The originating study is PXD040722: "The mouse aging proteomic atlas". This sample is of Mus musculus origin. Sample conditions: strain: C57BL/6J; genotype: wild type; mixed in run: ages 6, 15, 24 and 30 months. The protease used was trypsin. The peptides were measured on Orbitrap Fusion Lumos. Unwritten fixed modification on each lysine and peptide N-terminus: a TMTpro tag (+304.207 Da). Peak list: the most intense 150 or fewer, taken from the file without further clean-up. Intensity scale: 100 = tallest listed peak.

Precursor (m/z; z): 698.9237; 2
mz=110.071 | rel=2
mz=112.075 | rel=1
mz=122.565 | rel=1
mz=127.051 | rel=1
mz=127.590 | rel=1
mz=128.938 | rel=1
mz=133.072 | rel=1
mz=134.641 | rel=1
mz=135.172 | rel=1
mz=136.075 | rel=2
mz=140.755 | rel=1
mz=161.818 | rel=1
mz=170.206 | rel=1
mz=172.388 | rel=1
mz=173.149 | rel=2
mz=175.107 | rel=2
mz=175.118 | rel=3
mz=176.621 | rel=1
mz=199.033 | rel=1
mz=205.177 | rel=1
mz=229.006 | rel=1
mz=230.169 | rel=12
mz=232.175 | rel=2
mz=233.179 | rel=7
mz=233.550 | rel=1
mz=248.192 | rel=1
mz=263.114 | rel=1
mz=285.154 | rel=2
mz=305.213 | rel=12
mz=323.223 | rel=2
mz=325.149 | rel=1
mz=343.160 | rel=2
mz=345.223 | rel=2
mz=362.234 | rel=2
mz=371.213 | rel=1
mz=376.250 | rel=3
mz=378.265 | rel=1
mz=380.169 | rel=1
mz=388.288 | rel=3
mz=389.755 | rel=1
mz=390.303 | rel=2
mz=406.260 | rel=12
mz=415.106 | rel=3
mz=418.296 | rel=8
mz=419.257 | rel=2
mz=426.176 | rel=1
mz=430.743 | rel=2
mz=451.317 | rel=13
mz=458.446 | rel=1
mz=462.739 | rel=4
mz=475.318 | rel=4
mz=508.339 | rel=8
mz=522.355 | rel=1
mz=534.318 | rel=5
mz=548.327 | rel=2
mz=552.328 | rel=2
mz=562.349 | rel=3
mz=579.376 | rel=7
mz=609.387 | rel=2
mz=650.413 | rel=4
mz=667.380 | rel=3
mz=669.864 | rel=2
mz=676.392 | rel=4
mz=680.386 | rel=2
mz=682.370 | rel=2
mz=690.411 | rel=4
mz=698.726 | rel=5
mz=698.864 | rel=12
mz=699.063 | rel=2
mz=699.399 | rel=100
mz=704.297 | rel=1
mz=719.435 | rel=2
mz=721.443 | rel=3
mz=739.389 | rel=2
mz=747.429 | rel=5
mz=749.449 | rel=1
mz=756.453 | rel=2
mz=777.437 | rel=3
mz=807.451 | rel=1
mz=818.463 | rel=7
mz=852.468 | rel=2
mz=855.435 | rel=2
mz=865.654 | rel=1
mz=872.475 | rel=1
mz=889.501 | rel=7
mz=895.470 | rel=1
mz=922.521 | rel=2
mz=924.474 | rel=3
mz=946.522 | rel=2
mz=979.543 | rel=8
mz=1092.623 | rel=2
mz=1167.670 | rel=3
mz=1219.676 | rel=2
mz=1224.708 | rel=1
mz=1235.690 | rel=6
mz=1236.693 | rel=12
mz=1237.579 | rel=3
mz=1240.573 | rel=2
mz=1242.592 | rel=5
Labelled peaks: 451.32 -> y1, 508.34 -> y2, 579.38 -> y3, 650.41 -> y4, 721.44 -> y5, 922.52 -> y7, 979.54 -> y8, 418.30 -> b1, 475.32 -> b2, 562.35 -> b3, 676.39 -> b4, 747.43 -> b5, 818.46 -> b6, 889.50 -> b7, 946.52 -> b8, 872.48 -> b7-NH3, 390.30 -> a1, 719.44 -> a5, 690.41 -> p-NH3++, 305.21 -> cleaved tag
Proposed peptide: LGSNAAAGK
Match probability: 99%
Mods: only the fixed ones
Formula: C48[13C]14H107N13[15N]4O18
Protein match: Iron-sulfur cluster co-chaperone protein HscB (Hscb, Q8K3A0)
Species: Mus musculus
Stretches of unproven order: none